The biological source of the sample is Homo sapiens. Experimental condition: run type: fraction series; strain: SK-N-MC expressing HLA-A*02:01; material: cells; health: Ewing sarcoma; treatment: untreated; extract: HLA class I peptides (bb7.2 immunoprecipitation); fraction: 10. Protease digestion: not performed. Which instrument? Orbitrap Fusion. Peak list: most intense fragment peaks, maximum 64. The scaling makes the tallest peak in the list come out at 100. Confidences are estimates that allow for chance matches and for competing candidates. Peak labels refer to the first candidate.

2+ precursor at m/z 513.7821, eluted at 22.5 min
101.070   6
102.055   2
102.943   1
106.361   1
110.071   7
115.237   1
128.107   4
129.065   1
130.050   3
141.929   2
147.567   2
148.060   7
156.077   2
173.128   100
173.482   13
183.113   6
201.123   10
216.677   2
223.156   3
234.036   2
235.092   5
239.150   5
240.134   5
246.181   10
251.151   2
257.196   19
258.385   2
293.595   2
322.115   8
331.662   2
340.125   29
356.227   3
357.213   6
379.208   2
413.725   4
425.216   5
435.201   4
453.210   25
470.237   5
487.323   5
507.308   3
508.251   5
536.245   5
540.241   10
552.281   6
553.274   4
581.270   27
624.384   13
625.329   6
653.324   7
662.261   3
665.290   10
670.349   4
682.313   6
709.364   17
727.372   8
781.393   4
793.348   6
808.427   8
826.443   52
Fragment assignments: 246.181 y2 +KV | 487.323 y4 +IQ | 624.384 y5 +H | 826.443 y7 +SD | 413.725 y7++ | 201.123 b2 +TV | 540.241 b5 +SDH | 653.324 b6 +I | 781.393 b7 +Q | 356.227 y3-H2O | 357.213 y3-NH3 | 808.427 y7-H2O | 183.113 b2-H2O | 173.128 a2 | 625.329 a6 | 223.156 internal HI-CO | 251.151 internal HI | 322.115 internal SDH-H2O | 340.125 internal SDH | 379.208 internal HIQ | 453.210 internal SDHI | 507.308 internal HIQK | 101.070 imm Q | 110.071 imm H
Peptide: TVSDHIQKV [99%]
Intensity explained: 62% | Bond coverage: 5 of 8 | Precursor neutral mass: 1025.550 Da | Residues the ladder does not order: T1-V2, S3-D4, K8-V9